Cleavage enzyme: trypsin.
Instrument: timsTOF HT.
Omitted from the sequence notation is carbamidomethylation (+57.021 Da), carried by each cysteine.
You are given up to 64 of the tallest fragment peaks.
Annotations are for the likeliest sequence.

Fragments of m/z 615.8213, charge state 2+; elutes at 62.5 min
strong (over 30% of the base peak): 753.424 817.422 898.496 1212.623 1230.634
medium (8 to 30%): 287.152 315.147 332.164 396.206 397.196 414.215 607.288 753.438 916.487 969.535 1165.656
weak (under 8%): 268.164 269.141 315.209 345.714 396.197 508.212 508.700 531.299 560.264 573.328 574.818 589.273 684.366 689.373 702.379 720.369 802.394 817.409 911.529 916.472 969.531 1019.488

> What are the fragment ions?
508.212 -> y_4; 607.288 -> y_5 +V; 720.369 -> y_6 +L; 817.422 -> y_7 +P; 916.487 -> y_8 +V; 315.147 -> b_2 +QW; 414.215 -> b_3 +V; 589.273 -> y_5-H2O; 753.424 -> y_7-CH4SO; 898.496 -> y_8-H2O; 396.206 -> b_3-H2O; 287.152 -> a_2; 1230.634 -> precursor

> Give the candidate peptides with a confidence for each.
QWVPLVM(ox)EGR
Match confidence: 0.99

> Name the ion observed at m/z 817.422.
At m/z 817.422: y_7, corresponding to the last 7 residues (PLVMEGR), charge 1+.

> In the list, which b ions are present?
b2 and b3.

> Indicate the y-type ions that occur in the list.
y4, y5, y6, y7 and y8.